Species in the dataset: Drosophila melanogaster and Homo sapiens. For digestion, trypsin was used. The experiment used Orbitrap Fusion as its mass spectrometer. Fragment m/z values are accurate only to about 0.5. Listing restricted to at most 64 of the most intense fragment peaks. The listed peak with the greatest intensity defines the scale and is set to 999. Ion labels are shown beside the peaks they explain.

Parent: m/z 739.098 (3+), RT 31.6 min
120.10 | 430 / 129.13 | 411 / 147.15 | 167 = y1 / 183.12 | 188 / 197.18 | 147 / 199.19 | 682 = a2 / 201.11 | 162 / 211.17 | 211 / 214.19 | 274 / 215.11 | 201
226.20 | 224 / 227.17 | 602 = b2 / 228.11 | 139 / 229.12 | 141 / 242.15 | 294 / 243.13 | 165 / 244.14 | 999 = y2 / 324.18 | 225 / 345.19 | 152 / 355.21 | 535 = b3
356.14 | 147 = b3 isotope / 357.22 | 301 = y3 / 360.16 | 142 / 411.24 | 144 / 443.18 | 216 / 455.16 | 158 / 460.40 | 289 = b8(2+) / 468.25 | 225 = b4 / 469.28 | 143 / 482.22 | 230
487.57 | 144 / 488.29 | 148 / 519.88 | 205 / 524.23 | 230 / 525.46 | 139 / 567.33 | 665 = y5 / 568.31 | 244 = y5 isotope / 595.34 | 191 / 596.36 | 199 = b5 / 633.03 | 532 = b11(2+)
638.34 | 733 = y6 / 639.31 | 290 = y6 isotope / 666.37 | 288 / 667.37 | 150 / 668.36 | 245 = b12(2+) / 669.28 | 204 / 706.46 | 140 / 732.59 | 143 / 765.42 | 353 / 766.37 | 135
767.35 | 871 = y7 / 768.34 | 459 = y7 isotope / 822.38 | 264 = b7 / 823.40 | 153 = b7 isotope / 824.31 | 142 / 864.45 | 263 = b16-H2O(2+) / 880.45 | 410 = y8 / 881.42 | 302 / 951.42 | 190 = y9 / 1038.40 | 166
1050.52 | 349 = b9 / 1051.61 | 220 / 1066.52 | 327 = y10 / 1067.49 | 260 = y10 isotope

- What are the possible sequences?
  LLQLKPEPMVDALEAPILPK (prob. 0.99)

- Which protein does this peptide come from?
  Protein male-specific lethal-1 (msl-1, P50535, Drosophila melanogaster), residues 460 to 479 (not unique: other genes encoding it, 9).